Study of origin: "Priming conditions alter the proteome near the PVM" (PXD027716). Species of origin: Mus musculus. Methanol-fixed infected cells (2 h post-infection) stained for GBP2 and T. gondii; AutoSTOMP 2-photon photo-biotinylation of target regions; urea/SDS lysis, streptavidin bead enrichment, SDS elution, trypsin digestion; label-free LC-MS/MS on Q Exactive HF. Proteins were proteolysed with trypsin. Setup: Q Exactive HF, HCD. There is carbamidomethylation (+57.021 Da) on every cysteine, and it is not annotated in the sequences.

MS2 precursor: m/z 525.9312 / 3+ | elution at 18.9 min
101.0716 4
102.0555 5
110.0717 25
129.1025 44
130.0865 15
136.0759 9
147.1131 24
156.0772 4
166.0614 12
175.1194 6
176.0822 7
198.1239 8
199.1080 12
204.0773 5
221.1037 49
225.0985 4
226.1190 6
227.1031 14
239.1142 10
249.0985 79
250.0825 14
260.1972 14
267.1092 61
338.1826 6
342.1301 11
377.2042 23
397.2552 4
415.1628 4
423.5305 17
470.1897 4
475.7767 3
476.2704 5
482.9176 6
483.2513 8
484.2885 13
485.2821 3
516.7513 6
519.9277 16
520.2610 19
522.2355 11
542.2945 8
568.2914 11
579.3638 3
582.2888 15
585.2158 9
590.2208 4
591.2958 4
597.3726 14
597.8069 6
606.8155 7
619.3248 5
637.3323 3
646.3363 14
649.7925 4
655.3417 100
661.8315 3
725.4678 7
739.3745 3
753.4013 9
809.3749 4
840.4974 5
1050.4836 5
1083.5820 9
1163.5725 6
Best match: EHPEDQDKLSHLK (secure, 99%)
Mods: none; Molecular formula: C67H106N20O24; Theoretical neutral mass: 1574.7689 Da; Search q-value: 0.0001; Source protein: Dedicator of cytokinesis protein 2 (Dock2, Q8C3J5); Residues: 1557-1569; Observed mass: 1574.772 Da
Peaks accounted for:
147.1131: y_1
260.1972: y_2
397.2552: y_3
484.2885: y_4
597.3726: y_5
725.4678: y_6
840.4974: y_7
1083.5820: y_9
542.2945: y_9 2+
606.8155: y_10 2+
655.3417: y_11 2+
482.9176: y_12 3+
267.1092: b_2
129.1025: y_1-H2O
130.0865: y_1-NH3
579.3638: y_5-H2O
475.7767: y_8-H2O 2+
476.2704: y_8-NH3 2+
597.8069: y_10-H2O 2+
646.3363: y_11-H2O 2+
249.0985: b_2-H2O
590.2208: b_5-H2O
649.7925: b_11-H2O 2+
102.0555: a_1
239.1142: a_2
519.9277: precursor-H2O 3+
520.2610: precursor-NH3 3+
199.1080: internal PE-CO
225.0985: internal SH
227.1031: internal PE
338.1826: internal LSH
342.1301: internal PED
470.1897: internal PEDQ
585.2158: internal PEDQD
101.0716: immonium Q
110.0717: immonium H
483.2513: y_12 3+ 13C